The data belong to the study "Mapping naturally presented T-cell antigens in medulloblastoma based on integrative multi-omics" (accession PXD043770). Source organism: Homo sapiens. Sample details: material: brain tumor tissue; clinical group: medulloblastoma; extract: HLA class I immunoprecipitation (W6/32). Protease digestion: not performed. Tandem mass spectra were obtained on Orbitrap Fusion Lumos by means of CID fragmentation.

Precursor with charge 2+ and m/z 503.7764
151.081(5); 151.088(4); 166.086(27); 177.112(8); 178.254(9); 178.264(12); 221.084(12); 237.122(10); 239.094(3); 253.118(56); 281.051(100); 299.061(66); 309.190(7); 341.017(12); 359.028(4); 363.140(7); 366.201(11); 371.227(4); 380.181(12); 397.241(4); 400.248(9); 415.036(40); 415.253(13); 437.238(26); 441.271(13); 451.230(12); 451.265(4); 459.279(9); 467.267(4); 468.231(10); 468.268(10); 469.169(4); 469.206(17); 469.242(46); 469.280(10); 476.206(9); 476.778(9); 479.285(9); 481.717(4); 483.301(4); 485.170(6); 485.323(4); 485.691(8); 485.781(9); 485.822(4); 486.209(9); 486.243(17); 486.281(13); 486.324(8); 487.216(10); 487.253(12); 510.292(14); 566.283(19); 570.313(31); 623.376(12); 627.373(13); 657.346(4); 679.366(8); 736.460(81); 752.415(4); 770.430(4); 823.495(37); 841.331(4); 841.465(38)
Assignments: y1 at 166.086, y2 at 237.122, y4 at 437.238, b4 at 441.271, y5 at 566.283, b5 at 570.313, b6 at 657.346, y6 at 679.366, b7-H2O at 752.415, b7 at 770.430, b8 at 841.465
Possible identities:
- DVLIESIAF, 99%
PTMs: none
Chemical formula: C47H75N9O15
Calculated mass: 1005.5383 Da
Explained intensity: 18%
Neutral mass: 1005.538 Da
Order taken from the database: D1-L3